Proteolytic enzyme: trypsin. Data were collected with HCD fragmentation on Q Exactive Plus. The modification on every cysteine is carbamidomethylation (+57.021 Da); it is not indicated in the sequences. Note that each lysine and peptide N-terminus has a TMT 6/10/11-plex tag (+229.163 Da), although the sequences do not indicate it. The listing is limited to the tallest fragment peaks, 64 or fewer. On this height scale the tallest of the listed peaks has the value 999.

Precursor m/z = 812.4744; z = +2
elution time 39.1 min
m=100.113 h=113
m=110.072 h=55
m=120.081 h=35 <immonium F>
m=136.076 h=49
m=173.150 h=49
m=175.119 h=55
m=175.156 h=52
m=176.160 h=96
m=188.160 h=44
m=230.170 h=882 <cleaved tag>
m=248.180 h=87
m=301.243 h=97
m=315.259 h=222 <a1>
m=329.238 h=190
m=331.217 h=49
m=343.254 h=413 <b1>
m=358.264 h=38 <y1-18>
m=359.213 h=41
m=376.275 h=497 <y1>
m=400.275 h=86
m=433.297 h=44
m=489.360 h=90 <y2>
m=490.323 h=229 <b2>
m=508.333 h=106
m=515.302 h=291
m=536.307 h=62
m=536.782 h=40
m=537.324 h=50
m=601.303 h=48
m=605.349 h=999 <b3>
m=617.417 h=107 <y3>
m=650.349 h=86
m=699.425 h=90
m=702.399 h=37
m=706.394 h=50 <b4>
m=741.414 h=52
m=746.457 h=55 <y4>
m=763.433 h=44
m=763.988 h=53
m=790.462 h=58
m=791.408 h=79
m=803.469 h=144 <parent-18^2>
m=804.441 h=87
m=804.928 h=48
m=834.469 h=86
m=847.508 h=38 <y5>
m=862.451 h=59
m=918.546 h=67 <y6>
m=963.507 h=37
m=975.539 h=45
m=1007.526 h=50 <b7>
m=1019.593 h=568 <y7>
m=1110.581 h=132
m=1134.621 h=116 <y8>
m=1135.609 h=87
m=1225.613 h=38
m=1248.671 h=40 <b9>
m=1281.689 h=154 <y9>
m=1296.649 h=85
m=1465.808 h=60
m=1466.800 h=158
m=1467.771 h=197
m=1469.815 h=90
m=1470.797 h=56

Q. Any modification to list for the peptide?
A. Yes, this peptide carries deamidation on N3.

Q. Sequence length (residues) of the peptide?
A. A total of 10 residues.

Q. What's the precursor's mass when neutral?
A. (m/z − 1.00728) × 2 = 1622.934 Da.

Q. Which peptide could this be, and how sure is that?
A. IFN[+0.9840]TATEQIK
How sure: 99%

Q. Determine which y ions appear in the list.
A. y1, y2, y3, y4, y5, y6, y7, y8 and y9.

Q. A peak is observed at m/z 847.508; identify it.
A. At m/z 847.508: y5, corresponding to the last 5 residues (TEQIK), charge 1+.

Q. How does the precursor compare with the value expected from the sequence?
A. Theory gives m/z 812.4715; the error is then +3.5 ppm.